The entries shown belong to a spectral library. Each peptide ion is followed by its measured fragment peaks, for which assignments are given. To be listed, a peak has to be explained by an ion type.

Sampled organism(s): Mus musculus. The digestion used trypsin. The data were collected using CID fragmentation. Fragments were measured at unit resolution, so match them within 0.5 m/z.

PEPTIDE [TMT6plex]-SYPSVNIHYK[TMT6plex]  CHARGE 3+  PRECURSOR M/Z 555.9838
Mz:338.77, int:45, id:y3 2+
Mz:373.23, int:10, id:b5-H2O 2+
Mz:376.19, int:34, id:y1
Mz:377.13, int:4, id:y1 iso1
Mz:382.11, int:3, id:b5 2+
Mz:395.24, int:10, id:y4 2+
Mz:439.38, int:11, id:b6 2+
Mz:452.34, int:12, id:y5 2+
Mz:480.21, int:8, id:b2
Mz:495.76, int:12, id:b7 2+
Mz:501.66, int:4, id:y6 2+
Mz:539.17, int:100, id:y2
Mz:540.30, int:14, id:y2 iso1
Mz:550.13, int:63, id:precursor-H2O 3+
Mz:564.32, int:40, id:b8 2+
Mz:593.84, int:5, id:y8 2+
Mz:645.82, int:32, id:b9 2+
Mz:664.12, int:11, id:b4
Mz:675.09, int:3, id:y9 2+
Mz:676.12, int:50, id:y3
Mz:677.09, int:10, id:y3 iso1
Mz:745.21, int:2, id:b5-H2O
Mz:763.18, int:13, id:b5
Mz:764.20, int:2, id:b5 iso1
Mz:789.32, int:3, id:y4
Mz:877.25, int:40, id:b6
Mz:878.23, int:8, id:b6 iso1
Mz:990.30, int:40, id:b7
Mz:991.37, int:8, id:b7 iso1
Chance of being right: 99%